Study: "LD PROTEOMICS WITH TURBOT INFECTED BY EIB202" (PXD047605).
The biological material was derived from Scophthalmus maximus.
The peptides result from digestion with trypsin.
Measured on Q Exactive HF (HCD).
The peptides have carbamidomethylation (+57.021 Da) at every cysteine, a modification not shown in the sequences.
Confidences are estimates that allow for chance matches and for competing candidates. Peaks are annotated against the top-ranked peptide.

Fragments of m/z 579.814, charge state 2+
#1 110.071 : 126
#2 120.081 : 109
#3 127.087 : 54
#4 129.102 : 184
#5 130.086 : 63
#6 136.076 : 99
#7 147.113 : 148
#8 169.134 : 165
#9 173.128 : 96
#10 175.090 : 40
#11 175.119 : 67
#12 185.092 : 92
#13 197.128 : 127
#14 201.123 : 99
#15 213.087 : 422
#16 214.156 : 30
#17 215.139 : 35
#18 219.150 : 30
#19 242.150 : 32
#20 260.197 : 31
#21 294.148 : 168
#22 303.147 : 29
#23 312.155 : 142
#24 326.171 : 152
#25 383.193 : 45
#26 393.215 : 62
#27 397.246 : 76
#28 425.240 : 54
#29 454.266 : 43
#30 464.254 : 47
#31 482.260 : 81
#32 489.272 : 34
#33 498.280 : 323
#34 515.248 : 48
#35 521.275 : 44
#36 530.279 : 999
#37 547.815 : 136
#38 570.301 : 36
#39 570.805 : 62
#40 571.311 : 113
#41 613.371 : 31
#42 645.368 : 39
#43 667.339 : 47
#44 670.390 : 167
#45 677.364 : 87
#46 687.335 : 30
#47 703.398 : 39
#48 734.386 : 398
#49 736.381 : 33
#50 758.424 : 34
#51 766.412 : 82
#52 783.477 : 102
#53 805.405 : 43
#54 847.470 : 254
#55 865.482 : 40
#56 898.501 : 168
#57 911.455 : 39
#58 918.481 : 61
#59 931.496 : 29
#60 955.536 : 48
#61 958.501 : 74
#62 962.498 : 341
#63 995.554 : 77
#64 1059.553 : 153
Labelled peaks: 129.10 (y1-H2O); 130.09 (y1-NH3); 147.11 (y1); 169.13 (a2); 185.09 (int PD-CO); 197.13 (b2); 213.09 (int PD); 294.15 (y2); 312.16 (b3); 326.17 (int PDL); 383.19 (int PDLG); 393.22 (y3); 397.25 (a4); 425.24 (b4); 454.27 (a5); 464.25 (y4); 482.26 (b5); 498.28 (y10-CH4SO++); 521.28 (y10-H2O++); 530.28 (y10++); 547.82 (p-CH4SO++); 570.81 (p-H2O++); 613.37 (y6-CH4SO); 670.39 (y7-CH4SO); 677.36 (y6); 734.39 (y7); 766.41 (b8); 783.48 (y8-CH4SO); 847.47 (y8); 865.48 (b9); 898.50 (y9-CH4SO); 962.50 (y9); 995.55 (y10-CH4SO); 1059.55 (y10)
Candidates:
* VPDLGVNAVM(ox)K (confidence 0.99)
Cleavages seen: 9 of 10
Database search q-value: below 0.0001
Measured neutral mass: 1157.613 Da
Order not fixed by the main ion series: V6-N7